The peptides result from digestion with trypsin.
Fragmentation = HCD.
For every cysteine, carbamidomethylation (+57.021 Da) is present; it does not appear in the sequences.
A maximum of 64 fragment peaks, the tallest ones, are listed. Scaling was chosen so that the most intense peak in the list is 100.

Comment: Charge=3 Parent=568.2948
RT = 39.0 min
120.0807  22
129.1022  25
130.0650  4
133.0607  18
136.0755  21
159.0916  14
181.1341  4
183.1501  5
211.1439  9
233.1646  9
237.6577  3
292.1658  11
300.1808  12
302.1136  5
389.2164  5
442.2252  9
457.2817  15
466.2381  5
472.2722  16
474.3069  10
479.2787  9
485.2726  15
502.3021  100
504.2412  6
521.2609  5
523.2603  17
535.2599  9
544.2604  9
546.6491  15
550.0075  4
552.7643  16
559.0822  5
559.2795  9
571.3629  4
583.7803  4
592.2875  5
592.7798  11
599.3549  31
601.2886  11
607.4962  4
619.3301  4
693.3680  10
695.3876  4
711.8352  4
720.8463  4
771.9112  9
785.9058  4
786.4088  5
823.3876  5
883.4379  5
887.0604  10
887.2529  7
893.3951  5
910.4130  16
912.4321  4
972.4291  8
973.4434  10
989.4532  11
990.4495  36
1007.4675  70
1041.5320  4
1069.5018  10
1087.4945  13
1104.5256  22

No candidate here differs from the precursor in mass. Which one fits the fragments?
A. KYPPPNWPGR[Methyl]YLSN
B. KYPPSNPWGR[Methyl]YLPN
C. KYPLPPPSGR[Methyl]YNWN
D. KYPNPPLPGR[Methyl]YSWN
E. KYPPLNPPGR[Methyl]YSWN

Option C: KYPLPPPSGR[Methyl]YNWN. Totals of matched b and y ions: 6 for A, 4 for B, 14 for C, 4 for D and 8 for E.

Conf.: high, 99%
Assigned peaks:
m/z 133.0607: y1
m/z 823.3876: y6
m/z 910.4130: y7
m/z 1007.4675: y8
m/z 504.2412: y8++
m/z 1104.5256: y9
m/z 552.7643: y9++
m/z 601.2886: y10++
m/z 292.1658: b2
m/z 389.2164: b3
m/z 502.3021: b4
m/z 599.3549: b5
m/z 300.1808: b5++
m/z 785.9058: b13++
m/z 302.1136: y2-NH3
m/z 893.3951: y7-NH3
m/z 989.4532: y8-H2O
m/z 990.4495: y8-NH3
m/z 1087.4945: y9-NH3
m/z 592.2875: y10-H2O++
m/z 592.7798: y10-NH3++
m/z 485.2726: b4-NH3
m/z 474.3069: a4
m/z 571.3629: a5
m/z 183.1501: internal PL-CO
m/z 211.1439: internal PL
m/z 136.0755: imm Y
m/z 159.0916: imm W
m/z 786.4088: b13++ isotope